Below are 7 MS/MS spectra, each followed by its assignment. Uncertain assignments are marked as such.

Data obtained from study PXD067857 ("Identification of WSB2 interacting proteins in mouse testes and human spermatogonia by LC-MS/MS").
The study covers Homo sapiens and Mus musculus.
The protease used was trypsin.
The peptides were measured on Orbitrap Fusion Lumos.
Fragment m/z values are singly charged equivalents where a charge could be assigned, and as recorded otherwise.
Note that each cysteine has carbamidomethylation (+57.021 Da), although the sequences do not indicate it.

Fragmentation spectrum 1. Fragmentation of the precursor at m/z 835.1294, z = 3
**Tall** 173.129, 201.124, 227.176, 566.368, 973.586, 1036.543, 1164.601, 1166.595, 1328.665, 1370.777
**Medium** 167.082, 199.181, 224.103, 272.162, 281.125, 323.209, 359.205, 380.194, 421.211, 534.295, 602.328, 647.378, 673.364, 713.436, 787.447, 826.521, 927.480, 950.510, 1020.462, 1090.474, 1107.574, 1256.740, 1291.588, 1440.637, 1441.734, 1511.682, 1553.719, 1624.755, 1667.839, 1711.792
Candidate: KPTCPPPELLGGPSVFIFPPKPK
How sure: high
Calculated monoisotopic mass: 2502.3709 Da
Error: -1.8 ppm
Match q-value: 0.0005
Measured neutral mass: 2502.366 Da
Specificity: one end was not made by the enzyme
Assigned peaks:
y5+: 566.368
y13+: 1370.777
y8+: 973.586
y6+: 713.436
y11+: 1256.740
y7+: 826.521

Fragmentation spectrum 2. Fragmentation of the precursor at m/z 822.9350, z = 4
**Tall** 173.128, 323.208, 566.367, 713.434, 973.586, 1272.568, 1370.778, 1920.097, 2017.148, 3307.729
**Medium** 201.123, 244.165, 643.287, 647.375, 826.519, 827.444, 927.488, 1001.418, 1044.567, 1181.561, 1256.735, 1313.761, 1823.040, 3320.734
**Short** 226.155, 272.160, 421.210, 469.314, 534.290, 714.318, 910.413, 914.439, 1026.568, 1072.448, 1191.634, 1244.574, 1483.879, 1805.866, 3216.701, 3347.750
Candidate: TVAPST[Dehydrated]CSKPTCPPPELLGGPSVFIFPPKPK
How sure: very low
Next best: TVAPS[Dehydrated]TCSKPTCPPPELLGGPSVFIFPPKPK, very low; TVAPSTCS[Dehydrated]KPTCPPPELLGGPSVFIFPPKPK, very low; TVAPSTCSKPT[Dehydrated]CPPPELLGGPSVFIFPPKPK, very low
Same sequence; the site is what is uncertain.
Measured neutral mass: 3287.711 Da
Assigned peaks (best match):
y5+: 566.367
y18+: 1920.097
y19+: 2017.148
y13+: 1370.778
y6+: 713.434
y8+: 973.586
b12+: 1272.568
int(PPK): 323.208
a2+: 173.128
b2+: 201.123
y17+: 1823.040
int(PST[Dehydrated]CSK): 643.287
y11+: 1256.735
y7+: 826.519
y12+: 1313.761
y2+: 244.165
int(PPPELL): 647.375
b9+: 914.439
y2-H2O+: 226.155
b17+: 1805.866
a12+: 1244.574
int(PPPE): 421.210
y4+: 469.314
int(PPPEL): 534.290
b3+: 272.160

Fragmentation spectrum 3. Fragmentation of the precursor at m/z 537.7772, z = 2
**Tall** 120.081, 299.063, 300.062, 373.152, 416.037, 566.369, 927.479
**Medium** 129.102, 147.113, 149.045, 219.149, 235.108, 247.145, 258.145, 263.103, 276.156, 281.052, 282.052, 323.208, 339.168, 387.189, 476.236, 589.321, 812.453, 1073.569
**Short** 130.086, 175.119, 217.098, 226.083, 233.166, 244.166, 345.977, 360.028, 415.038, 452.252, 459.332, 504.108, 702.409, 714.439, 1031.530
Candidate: FD[Dehydrated]QLLAEEK
How sure: very low
Measured neutral mass: 1073.540 Da
Assigned peaks:
imm(F): 120.081
y8+: 927.479
b3+: 373.152
y4+: 476.236
y2-H2O+: 258.145
y1-H2O+: 129.102
y7-H2O+: 812.453
y5+: 589.321
int(D[Dehydrated]QL): 339.168
y1+: 147.113
y2+: 276.156
y3-H2O+: 387.189
a2+: 217.098
int(D[Dehydrated]QLL): 452.252
y6+: 702.409
y1-NH3+: 130.086
int(D[Dehydrated]Q): 226.083

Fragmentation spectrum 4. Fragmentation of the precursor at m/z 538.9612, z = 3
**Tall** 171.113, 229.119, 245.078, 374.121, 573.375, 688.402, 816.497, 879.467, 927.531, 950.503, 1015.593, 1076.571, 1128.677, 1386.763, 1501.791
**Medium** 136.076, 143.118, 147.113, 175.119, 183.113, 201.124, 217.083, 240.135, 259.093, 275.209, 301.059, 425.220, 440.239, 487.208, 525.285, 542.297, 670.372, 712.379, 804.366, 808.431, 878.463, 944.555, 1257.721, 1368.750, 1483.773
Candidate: LDEEIAQKN[Deamidated]NALKK
How sure: high
Calculated monoisotopic mass: 1613.8625 Da
Error: -0.4 ppm
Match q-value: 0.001
Protein match: Myosin-11 (Myh11, O08638)
Measured neutral mass: 1613.862 Da
Assigned peaks:
y13+: 1501.791
y9+: 1015.593
y6+: 688.402
int(DEE): 374.121
y12+: 1386.763
y10+: 1128.677
y7+: 816.497
int(DE): 245.078
y5+: 573.375
y8-NH3+: 927.531
b2+: 229.119
a2+: 201.124
y1+: 147.113
y13-H2O+: 1483.773
y2+: 275.209
int(EE): 259.093
y12-H2O+: 1368.750
y11+: 1257.721
int(DE-CO): 217.083
b4+: 487.208
y8+: 944.555

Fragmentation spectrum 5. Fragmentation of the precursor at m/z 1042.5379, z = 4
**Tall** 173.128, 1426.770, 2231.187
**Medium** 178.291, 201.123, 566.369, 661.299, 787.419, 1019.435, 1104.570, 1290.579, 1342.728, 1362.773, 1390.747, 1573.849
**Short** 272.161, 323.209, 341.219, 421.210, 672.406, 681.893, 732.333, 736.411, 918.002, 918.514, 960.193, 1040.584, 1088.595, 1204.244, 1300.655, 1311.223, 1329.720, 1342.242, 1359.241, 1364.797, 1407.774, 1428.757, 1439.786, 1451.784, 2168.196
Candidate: TVAPSTCSKPTCPPPELLGGPSVFIFPPKPK[Formyl]DTLM[Oxidation]ISR
How sure: very low
Measured neutral mass: 4166.122 Da
Assigned peaks:
y12+: 1426.770
a2+: 173.128
y20+: 2231.187
b2+: 201.123
y12-CH4SO+: 1362.773
y13+: 1573.849
y25++: 1390.747
b12+: 1290.579
y9+: 1104.570
int(PSTCSK): 661.299
y13++: 787.419
int(PPK): 323.209
int(LLGG): 341.219
b3+: 272.161
int(PPPE): 421.210
y6-CH4SO+: 672.406
y11+: 1329.720

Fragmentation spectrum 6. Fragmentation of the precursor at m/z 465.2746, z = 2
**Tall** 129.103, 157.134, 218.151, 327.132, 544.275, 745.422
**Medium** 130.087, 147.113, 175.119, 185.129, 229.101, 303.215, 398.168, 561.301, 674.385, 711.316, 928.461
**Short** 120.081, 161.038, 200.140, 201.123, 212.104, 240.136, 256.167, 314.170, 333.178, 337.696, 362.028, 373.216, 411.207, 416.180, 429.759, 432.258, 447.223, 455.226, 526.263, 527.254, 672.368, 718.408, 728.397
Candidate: ALALEEKR
How sure: very high
Calculated monoisotopic mass: 928.5342 Da
Error: +0.5 ppm
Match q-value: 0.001
Measured neutral mass: 928.535 Da
Specificity: one end was not made by the enzyme
Assigned peaks:
y6+: 745.422
y4-NH3+: 544.275
a2+: 157.134
y5+: 674.385
y4+: 561.301
b2+: 185.129
y1+: 175.119
y2+: 303.215
y3+: 432.258
y5++: 337.696
b3+: 256.167
y6++: 373.216
int(ALE): 314.170
y6-NH3+: 728.397
y7++: 429.759

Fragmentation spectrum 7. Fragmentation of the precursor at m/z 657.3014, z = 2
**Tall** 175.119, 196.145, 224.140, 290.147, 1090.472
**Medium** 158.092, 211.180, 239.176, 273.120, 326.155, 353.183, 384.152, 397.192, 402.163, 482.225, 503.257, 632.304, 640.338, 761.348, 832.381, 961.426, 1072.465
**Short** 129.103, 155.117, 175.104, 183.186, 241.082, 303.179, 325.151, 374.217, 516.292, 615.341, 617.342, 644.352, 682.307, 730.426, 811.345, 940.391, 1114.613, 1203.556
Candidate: no peptide assigned
Measured neutral mass: 1312.588 Da